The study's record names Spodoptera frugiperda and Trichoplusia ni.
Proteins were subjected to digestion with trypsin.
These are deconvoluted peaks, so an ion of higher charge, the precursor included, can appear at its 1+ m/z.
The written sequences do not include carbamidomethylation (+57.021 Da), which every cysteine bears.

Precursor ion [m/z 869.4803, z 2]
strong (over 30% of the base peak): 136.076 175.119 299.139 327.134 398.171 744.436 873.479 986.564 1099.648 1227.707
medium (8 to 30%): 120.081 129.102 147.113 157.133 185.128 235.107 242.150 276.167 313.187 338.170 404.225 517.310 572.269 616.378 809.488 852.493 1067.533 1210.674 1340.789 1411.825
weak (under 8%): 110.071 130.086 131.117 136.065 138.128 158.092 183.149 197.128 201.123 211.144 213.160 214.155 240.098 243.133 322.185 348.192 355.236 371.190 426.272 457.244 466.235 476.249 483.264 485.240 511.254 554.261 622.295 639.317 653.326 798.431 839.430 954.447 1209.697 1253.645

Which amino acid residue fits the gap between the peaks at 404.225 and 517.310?
The gap equals 113.085 and corresponds to leucine or isoleucine (L/I), which has a residue mass of 113.084.

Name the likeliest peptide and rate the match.
YYALQILEQVIQTR (prob. 99%)

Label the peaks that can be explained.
{"136.076": "Imm-Y", "157.133": "internal AL-CO", "158.092": "y1-NH3", "175.119": "y1", "185.128": "internal AL", "213.160": "internal VI", "214.155": "internal LQ-CO", "235.107": "internal YA", "242.150": "internal LQ", "243.133": "internal LE", "276.167": "y2", "299.139": "a2", "313.187": "internal ALQ", "327.134": "b2", "348.192": "internal YAL", "355.236": "internal LQI", "371.190": "internal LEQ", "398.171": "b3", "404.225": "y3", "426.272": "internal ALQI", "476.249": "internal YALQ", "511.254": "b4", "517.310": "y4", "616.378": "y5", "639.317": "b5", "744.436": "y6", "873.479": "y7", "986.564": "y8", "1099.648": "y9", "1209.697": "y10-H2O", "1210.674": "y10-NH3", "1227.707": "y10", "1340.789": "y11", "1411.825": "y12"}

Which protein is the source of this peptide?
Exportin-1 (LOC118265323, A0A0S2MU13, Spodoptera frugiperda), residues 72 to 85; the same sequence is also encoded elsewhere (other genes: 1).